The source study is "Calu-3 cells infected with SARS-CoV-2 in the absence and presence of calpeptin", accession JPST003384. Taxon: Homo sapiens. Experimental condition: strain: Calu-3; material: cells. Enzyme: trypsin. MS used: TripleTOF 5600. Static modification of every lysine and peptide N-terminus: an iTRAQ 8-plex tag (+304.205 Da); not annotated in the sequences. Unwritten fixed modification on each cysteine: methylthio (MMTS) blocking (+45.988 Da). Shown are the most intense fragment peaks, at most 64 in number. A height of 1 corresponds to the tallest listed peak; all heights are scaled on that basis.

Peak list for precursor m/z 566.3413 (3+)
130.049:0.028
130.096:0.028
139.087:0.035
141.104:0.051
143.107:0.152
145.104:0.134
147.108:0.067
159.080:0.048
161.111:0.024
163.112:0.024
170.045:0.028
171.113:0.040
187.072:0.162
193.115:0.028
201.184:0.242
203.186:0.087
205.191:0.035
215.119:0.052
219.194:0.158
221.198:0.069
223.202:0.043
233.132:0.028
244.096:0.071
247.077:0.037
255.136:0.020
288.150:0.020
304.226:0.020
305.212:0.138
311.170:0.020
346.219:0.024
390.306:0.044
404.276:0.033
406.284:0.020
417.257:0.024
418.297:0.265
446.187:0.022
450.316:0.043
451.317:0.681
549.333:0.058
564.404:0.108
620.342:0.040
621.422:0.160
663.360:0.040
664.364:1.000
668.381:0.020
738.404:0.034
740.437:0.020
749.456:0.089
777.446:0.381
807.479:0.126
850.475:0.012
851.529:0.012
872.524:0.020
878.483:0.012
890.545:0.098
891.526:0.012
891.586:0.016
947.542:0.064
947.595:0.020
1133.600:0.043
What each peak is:
  451.317 y1
  564.404 y2
  621.422 y3
  807.479 y5
  418.297 b1
  549.333 b2
  664.364 b3
  777.446 b4
  890.545 b5
  947.542 b6
  1133.600 b8
  872.524 b5-H2O
  390.306 a1
  749.456 a4
  171.113 internal LG
  187.072 internal GE
  305.212 cleaved tag
Proposed sequence: LMDLLGEGLK
Conf.: very high, 99%
Mods: only the fixed ones | Formula: C62[13C]14H133N17[15N]2O21S | Calculated mass: 1696.0055 Da | Intensity explained: 64% | Backbone bonds with an ion: 9 of 9 | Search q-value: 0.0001 | Protein: Arginine--tRNA ligase, cytoplasmic (RARS1, P54136) | Residues: 462-471 | Protein's organism: Homo sapiens | Order not shown by the fragments: none